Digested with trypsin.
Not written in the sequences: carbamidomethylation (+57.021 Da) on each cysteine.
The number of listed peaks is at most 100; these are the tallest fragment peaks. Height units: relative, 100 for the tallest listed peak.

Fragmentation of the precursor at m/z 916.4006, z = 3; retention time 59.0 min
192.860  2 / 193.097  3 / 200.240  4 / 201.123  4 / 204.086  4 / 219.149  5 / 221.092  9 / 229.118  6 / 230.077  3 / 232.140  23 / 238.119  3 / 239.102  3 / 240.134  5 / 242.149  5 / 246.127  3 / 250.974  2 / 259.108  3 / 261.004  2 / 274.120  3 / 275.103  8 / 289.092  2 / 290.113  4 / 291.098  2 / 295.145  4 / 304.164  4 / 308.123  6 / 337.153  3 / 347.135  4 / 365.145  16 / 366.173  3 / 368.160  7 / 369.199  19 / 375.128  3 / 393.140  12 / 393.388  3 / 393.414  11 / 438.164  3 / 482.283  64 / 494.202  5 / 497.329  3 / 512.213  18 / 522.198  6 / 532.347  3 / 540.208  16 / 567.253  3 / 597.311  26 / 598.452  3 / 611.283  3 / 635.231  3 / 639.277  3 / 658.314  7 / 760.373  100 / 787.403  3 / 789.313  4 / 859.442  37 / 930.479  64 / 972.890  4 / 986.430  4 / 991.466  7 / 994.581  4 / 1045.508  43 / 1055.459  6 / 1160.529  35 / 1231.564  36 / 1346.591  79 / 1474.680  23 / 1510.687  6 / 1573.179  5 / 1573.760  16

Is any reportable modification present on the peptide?
Yes - deamidation on N1.

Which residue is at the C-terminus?
Arginine, i.e. R.

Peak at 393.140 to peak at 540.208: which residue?
The separation is 147.068, consistent with phenylalanine (F) at residue mass 147.068.

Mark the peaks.
193.097: int. GY-CO, 201.123: int. VE-CO, 221.092: int. GY, 229.118: int. VE, 230.077: int. DN, 232.140: y2, 304.164: int. GFV, 308.123: a3, 365.145: a4, 368.160: int. YGF, 369.199: y3, 375.128: b4-H2O, 393.140: b4, 482.283: y4, 512.213: a5, 522.198: b5-H2O, 540.208: b5, 597.311: y5, 611.283: a6, 639.277: b6, 760.373: y6, 859.442: y7, 930.479: y8, 1045.508: y9, 1160.529: y10, 1231.564: y11, 1346.591: y12, 1474.680: y13

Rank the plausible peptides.
N[Deamidated]GYGFVEFDNEKDADDAVYDLHGR
Estimated confidence: highly likely

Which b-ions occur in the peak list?
b4, b5 and b6.